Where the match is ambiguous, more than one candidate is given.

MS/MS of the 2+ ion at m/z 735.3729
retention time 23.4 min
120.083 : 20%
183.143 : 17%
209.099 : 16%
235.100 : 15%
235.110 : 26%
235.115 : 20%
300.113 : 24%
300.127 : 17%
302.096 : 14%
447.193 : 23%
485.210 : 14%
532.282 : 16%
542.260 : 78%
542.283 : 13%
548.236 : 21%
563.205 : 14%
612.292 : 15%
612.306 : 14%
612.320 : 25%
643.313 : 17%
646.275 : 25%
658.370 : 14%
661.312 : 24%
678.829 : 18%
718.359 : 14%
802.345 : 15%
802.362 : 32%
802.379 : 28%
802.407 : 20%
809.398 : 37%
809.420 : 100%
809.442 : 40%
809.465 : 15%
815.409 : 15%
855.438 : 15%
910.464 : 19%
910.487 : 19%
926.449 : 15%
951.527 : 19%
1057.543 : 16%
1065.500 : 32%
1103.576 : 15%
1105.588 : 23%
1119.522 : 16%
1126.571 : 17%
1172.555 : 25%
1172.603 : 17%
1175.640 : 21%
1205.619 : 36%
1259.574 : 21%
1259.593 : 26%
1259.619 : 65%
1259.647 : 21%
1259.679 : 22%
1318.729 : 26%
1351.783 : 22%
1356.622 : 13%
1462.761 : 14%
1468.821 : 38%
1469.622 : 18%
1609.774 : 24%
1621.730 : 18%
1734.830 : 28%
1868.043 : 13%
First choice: LPSDFTPAVHASLD (99%)
PTMs: none; Elemental formula: C66H100N16O22; Calculated monoisotopic mass: 1468.7198 Da; Precursor mass error: +7.8 ppm; Bond coverage: 8 of 13; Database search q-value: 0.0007; Protein match: Hemoglobin subunit alpha (HBA, P01966); Protein positions: 114-127; Organism: Bos taurus; Neutral mass: 1468.731 Da; Stretches of unproven order: P7-V9, H10-S12, L13-D14
Peak annotations:
- 120.083: imm F
- 183.143: a2
- 447.193: int. PSDF
- 542.260: y5
- 548.236: int. PSDFT
- 612.306: b12^2
- 643.313: b6-H2O
- 661.312: b6
- 678.829: y13^2
- 809.420: y8
- 910.464: y9
- 1057.543: y10
- 1172.555: y11
- 1205.619: b12-H2O
- 1259.593: y12
- 1356.622: y13

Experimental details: The sample analysed here came from Homo sapiens. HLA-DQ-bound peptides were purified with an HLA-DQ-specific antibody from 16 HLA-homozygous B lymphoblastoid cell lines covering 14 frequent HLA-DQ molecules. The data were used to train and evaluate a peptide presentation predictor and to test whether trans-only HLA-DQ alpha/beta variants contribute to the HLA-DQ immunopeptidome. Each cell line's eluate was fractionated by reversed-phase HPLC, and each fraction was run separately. Recorded for this sample: run type: fraction series; strain: IHW09075; material: HLA-homozygous B lymphoblastoid cells; medium: RPMI with 15% fetal bovine serum and sodium pyruvate; extract: HLA-DQ-bound peptides (SPVL3 antibody affinity eluate); fraction: RP-HPLC fraction 21. Data were acquired on peptides that had not been treated with a protease. Data acquired on TripleTOF 5600.